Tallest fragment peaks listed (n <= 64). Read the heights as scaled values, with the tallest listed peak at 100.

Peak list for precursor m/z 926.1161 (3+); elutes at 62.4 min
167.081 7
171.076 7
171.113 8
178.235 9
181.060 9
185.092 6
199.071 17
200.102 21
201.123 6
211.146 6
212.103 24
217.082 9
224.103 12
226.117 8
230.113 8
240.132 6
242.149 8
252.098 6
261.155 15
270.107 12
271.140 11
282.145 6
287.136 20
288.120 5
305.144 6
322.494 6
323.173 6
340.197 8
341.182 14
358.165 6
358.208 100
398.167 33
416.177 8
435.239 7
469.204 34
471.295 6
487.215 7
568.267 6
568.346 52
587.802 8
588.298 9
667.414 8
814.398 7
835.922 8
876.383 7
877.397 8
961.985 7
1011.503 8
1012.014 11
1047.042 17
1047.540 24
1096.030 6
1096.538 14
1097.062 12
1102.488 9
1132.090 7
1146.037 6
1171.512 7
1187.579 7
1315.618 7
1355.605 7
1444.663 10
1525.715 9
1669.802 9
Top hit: ESAQAVAVALS[+79.9663]PKESSEDTEVPLPNK
Est. probability: 0.95
PTMs: phosphorylation on S11
Chemical formula: C115H191N30O47P
Theoretical neutral mass: 2775.3216 Da
Error: +1.8 ppm
Bond coverage: 13 of 25
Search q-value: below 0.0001
Protein: Protein SON (Son, Q9QX47)
Identified fragments: y2 (261.155); y3 (358.208); y4 (471.295); y5 (568.346); y6 (667.414); y12 (1315.618); y13 (1444.663); y15 (1669.802); y20^2 (1096.030); b2 (217.082); b3 (288.120); b4 (416.177); b5 (487.215); y3-18 (340.197); y3-17 (341.182); y18-98^2 (961.985); y20-98^2 (1047.042); y22-98^2 (1132.090); b2-18 (199.071); b3-18 (270.107); b4-18 (398.167); b5-18 (469.204); b6-18 (568.267); int AV (171.113); int AQ (200.102); int PL (211.146); int PN (212.103); int AVA (242.149); int AQA (271.140); int SAQ (287.136); y20-98^2+i (1047.540); y20^2+i (1096.538)

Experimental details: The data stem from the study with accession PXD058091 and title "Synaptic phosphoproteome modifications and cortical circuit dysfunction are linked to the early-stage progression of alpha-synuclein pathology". The sample analysed here came from Mus musculus. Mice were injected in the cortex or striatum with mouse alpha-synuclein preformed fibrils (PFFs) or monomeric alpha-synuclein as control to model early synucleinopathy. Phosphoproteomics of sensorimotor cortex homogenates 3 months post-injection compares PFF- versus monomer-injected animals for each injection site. Conditions of this sample: strain: C57; material: sensorimotor cortex homogenate; treatment: alpha-synuclein preformed fibrils; time: 3 months post-injection; extract: phosphopeptide enrichment (PolyMAC). Proteins were cut into peptides with trypsin. MS2 spectra: HCD, acquired on Orbitrap Fusion Lumos.